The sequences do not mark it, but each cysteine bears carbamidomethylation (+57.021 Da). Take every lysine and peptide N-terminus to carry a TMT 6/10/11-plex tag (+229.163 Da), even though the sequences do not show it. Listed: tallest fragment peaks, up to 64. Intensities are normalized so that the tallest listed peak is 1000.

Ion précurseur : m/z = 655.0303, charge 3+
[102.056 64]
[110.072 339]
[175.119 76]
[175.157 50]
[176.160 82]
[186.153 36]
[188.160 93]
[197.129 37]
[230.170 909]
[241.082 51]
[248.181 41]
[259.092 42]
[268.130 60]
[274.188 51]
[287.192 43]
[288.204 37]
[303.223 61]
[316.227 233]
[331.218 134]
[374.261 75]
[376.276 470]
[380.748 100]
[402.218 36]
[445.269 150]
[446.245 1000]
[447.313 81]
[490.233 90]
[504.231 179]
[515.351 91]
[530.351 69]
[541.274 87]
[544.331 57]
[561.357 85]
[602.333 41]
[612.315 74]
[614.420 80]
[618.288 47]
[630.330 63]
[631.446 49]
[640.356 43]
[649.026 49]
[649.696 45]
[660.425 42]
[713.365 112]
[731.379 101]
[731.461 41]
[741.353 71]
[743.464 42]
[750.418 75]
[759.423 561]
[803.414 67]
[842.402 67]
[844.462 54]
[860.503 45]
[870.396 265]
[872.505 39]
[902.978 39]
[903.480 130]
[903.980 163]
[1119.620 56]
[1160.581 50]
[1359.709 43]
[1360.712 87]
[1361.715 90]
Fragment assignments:
y1 +K 376.276
y3 +VR 631.446
y3++ 316.227
y4++ +E 380.748
y5++ +E 445.269
y7 +TE 1119.620
y11++ 759.423
b1 +T 331.218
b2 +D 446.245
b4 +PS 630.330
b5 +T 731.379
b6 +L 844.462
y2-NH3 515.351
y3-NH3 614.420
y4-NH3 743.464
y5-NH3 872.505
y11-H2O++ 750.418
b4-H2O 612.315
b5-H2O 713.365
a1 303.223
a4 602.333
parent-H2O+++ 649.026
internal EE-H2O 241.082
internal EE 259.092
Imm-E 102.056
intact tag 230.170
Candidate: TDPSTLTEEEVRK - very strong, 99%
Mods: only the fixed ones; Formula: C78[13C]8H145N19[15N]2O30; Theoretical neutral mass: 1962.0675 Da; Error: +0.8 ppm; Explained intensity: 61%; Bonds covered: 9 of 12; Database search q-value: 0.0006; Species: Mus musculus; Precursor neutral mass: 1962.069 Da; Order not shown by the fragments: P3-S4, T7-E8, V11-R12

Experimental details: The sample under study is from Mus musculus. Sample conditions: strain: C57BL/6 background; material: tibialis anterior muscle; health: mixed: healthy and Duchenne muscular dystrophy models; time: 16 weeks of age; multiplexed genotypes: wild type, mdx, mdx52 (3 mice each); fraction: IEF fraction 39. enzyme=trypsin. Instrument: Q Exactive (fragmentation by HCD).